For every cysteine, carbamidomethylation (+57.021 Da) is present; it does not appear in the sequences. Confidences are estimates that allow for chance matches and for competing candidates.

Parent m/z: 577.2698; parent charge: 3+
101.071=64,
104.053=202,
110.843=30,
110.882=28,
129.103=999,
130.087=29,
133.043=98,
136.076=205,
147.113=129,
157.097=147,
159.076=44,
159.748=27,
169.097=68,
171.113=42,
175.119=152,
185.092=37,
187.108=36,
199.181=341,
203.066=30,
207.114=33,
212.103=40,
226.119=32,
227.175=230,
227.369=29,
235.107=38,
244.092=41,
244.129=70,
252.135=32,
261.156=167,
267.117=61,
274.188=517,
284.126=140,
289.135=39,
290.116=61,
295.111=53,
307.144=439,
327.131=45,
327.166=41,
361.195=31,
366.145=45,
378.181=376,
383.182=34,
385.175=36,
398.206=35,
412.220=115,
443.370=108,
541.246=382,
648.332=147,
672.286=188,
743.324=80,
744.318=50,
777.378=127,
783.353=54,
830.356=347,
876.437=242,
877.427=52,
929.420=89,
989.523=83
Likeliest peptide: GVSDQTGGVVSAMYACK - 0.99
Chemical formula: C71H116N20O26S2 | Share of listed intensity explained: 59% | Protein match: Peptidase M20 dimerisation domain-containing protein (HMPREF9195_00458, A0AA87TFN8) | Position in protein: 109-125 | Precursor neutral mass: 1728.788 Da | Stretches of unproven order: G1-V2, D4-V9
Fragment ions:
101.071=64 [imm Q],
104.053=202 [imm M],
110.843=30 [unassigned],
110.882=28 [unassigned],
129.103=999 [a2],
130.087=29 [y1-NH3],
133.043=98 [imm C(cam)],
136.076=205 [imm Y],
147.113=129 [y1],
157.097=147 [b2],
159.076=44 [int(TG)],
159.748=27 [unassigned],
169.097=68 [int(VS-H2O)],
171.113=42 [unassigned],
175.119=152 [unassigned],
185.092=37 [unassigned],
187.108=36 [int(VS)],
199.181=341 [unassigned],
203.066=30 [int(SD)],
207.114=33 [int(YA-CO)],
212.103=40 [unassigned],
226.119=32 [b3-H2O],
227.175=230 [unassigned],
227.369=29 [unassigned],
235.107=38 [int(YA)],
244.092=41 [int(DQ)],
244.129=70 [b3],
252.135=32 [unassigned],
261.156=167 [unassigned],
267.117=61 [int(MY-CO)],
274.188=517 [unassigned],
284.126=140 [unassigned],
289.135=39 [y2-H2O],
290.116=61 [y2-NH3],
295.111=53 [int(MY)],
307.144=439 [y2],
327.131=45 [unassigned],
327.166=41 [unassigned],
361.195=31 [unassigned],
366.145=45 [unassigned],
378.181=376 [y3],
383.182=34 [unassigned],
385.175=36 [unassigned],
398.206=35 [unassigned],
412.220=115 [unassigned],
443.370=108 [unassigned],
541.246=382 [y4],
648.332=147 [unassigned],
672.286=188 [y5],
743.324=80 [y6],
744.318=50 [unassigned],
777.378=127 [unassigned],
783.353=54 [unassigned],
830.356=347 [y7],
876.437=242 [unassigned],
877.427=52 [unassigned],
929.420=89 [y8],
989.523=83 [unassigned]

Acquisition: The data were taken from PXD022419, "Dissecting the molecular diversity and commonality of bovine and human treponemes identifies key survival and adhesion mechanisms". Proteolysis was carried out with trypsin. What were the spectra measured on? Q Exactive.